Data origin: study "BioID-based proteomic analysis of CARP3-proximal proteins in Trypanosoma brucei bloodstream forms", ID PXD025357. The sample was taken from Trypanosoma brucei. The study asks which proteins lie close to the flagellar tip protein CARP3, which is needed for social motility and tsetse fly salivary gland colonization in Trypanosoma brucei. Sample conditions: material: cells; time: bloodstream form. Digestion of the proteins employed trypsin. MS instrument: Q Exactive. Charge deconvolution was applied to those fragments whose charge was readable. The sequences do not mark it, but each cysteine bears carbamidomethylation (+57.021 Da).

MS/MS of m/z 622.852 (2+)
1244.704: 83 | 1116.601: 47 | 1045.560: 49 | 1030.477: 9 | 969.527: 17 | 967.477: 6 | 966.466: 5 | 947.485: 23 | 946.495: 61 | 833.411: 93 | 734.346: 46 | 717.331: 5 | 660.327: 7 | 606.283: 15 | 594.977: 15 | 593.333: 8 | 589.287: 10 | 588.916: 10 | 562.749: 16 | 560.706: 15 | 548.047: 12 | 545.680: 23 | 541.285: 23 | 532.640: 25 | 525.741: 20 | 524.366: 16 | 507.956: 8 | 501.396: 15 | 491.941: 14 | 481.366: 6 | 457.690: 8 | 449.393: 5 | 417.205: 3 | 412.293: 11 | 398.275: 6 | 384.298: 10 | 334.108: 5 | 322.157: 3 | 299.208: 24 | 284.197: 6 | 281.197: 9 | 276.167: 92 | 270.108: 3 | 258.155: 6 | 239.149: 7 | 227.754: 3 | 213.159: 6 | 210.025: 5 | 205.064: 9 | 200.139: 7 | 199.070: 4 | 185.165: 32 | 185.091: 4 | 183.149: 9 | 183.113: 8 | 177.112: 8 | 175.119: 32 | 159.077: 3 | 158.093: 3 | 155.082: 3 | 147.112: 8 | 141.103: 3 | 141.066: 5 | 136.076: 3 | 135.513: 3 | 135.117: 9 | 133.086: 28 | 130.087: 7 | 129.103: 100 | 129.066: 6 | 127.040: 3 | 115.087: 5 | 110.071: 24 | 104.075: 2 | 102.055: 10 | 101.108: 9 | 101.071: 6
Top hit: KAVIVQNTDTR
Reliability: confident
Modifications: none | Formula: C52H93N17O18 | Calculated monoisotopic mass: 1243.6884 Da | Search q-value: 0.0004 | Species: Trypanosoma brucei | Stretches of unproven order: N7-D9
Ions assigned: {"175.119": "y1", "276.167": "y2", "606.283": "y5", "734.346": "y6", "833.411": "y7", "417.205": "y7++", "946.495": "y8", "1045.560": "y9", "1116.601": "y10", "200.139": "b2", "299.208": "b3", "412.293": "b4", "969.527": "b9", "158.093": "y1-NH3", "258.155": "y2-H2O", "183.113": "b2-NH3", "281.197": "b3-H2O", "101.108": "a1", "384.298": "a4", "1244.704": "precursor", "185.165": "VI-CO internal", "213.159": "VI internal", "284.197": "AVI internal", "101.071": "imm(Q)"}